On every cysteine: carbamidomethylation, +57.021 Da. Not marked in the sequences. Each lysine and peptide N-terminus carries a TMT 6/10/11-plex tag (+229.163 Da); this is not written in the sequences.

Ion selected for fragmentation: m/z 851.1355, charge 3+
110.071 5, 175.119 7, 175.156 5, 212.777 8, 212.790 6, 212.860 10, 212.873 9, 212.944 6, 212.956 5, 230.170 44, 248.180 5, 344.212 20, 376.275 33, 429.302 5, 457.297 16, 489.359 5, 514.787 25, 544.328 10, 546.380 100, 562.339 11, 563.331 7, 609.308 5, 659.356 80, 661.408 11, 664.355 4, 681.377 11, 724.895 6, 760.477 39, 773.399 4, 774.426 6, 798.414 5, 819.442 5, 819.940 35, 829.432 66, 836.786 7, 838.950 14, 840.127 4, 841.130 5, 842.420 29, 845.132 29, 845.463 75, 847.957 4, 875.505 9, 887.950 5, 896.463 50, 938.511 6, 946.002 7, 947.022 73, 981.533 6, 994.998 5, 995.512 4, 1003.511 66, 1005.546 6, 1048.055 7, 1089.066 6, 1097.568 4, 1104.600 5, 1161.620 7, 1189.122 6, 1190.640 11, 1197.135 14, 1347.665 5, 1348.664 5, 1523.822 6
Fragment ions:
- y1 +K, 376.275
- y2 +L, 489.359
- y3 +G, 546.380
- y4 +D, 661.408
- y5 +V, 760.477
- y6 +D, 875.505
- y9 +SVE, 1190.640
- y10^2 +H, 664.355
- y12 +PV, 1523.822
- y15^2 +NVR, 947.022
- y17^2 +SN[Deamidated], 1048.055
- y18^2 +L, 1104.600
- b1 +N, 344.212
- b2 +L, 457.297
- b3 +S, 544.328
- b4 +N[Deamidated], 659.356
- b5 +N, 773.399
- b7^2 +VR, 514.787
- b10^2 +PVH, 681.377
- b11^2 +S, 724.895
- b12^2 +V, 774.426
- b13^2 +E, 838.950
- b14^2 +D, 896.463
- b15^2 +V, 946.002
- b16^2 +D, 1003.511
- y15-NH3^2, 938.511
- b14-NH3^2, 887.950
- b16-NH3^2, 994.998
- a2, 429.302
- p-H2O^3, 845.132
- p-NH3^3, 845.463
- immonium H, 110.071
- tag ion, 230.170
Ranked matches:
* NLSN[Deamidated]NVRPVHSVEDVDGLK	0.99
Elemental formula: C104[13C]8H185N29[15N]2O36 | Precursor mass error: +1.5 ppm | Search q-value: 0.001

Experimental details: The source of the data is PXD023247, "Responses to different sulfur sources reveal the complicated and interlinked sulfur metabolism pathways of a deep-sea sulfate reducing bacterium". Sample source (organism): Oceanidesulfovibrio marinus. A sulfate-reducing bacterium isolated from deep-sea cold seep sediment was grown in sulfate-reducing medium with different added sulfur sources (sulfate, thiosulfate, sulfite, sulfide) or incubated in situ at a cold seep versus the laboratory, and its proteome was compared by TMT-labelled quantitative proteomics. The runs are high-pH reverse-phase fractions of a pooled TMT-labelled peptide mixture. Cells lysed by sonication in 8 M urea; reduced, alkylated, trypsin digested; TMT labelled, pooled; high-pH reverse-phase fractionation; nanoLC-MS/MS on Q Exactive Plus, NSI positive mode, data-dependent acquisition. For digestion, trypsin was used. For these measurements the instrument was Q Exactive Plus and fragmentation was done by HCD.